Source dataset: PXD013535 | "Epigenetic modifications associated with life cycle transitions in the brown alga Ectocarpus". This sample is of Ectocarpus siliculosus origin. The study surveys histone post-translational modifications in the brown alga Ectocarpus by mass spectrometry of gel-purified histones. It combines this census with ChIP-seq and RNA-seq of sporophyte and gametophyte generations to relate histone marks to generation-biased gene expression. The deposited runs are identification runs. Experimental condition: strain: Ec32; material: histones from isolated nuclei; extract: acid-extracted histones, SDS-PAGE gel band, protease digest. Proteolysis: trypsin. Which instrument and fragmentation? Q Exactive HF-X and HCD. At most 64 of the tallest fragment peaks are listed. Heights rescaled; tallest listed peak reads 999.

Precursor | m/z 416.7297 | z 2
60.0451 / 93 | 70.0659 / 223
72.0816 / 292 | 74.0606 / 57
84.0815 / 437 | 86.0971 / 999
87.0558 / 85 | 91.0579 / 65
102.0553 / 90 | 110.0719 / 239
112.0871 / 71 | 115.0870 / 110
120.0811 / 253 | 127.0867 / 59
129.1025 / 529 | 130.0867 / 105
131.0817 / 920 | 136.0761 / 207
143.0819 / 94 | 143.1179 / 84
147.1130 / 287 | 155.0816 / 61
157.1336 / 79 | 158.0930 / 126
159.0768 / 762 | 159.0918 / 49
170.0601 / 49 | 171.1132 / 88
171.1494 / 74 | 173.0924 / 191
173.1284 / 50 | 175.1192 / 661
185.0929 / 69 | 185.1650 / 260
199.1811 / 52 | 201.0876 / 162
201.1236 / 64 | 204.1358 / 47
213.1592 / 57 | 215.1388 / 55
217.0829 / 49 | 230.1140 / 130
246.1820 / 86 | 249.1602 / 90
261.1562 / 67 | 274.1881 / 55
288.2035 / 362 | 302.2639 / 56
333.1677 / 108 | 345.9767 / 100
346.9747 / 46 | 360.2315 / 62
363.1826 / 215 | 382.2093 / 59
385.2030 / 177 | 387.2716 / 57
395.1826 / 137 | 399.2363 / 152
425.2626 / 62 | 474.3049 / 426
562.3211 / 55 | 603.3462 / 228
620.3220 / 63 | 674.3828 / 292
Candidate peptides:
1. SAAESLVR [0.99]
PTMs: none | Formula: C34H61N11O13 | Monoisotopic mass: 831.4450 Da | Explained intensity: 55% | Cleavages seen: 6 of 7 | Measured neutral mass: 831.445 Da | Order not fixed by the main ion series: S1-A2
Identified fragments:
  60.0451 a(1)
  72.0816 Imm-V
  86.0971 Imm-L/I
  102.0553 Imm-E
  112.0871 Imm-R-NH3
  115.0870 internal AA-CO
  131.0817 a(2)
  143.0819 internal AA
  158.0930 y(1)-NH3
  159.0768 b(2)
  173.0924 internal AE-CO
  173.1284 internal SL-CO
  175.1192 y(1)
  185.1650 internal LV-CO
  201.0876 internal AE
  201.1236 internal SL
  213.1592 internal LV
  217.0829 internal ES
  230.1140 b(3)
  274.1881 y(2)
  387.2716 y(3)
  474.3049 y(4)
  603.3462 y(5)
  674.3828 y(6)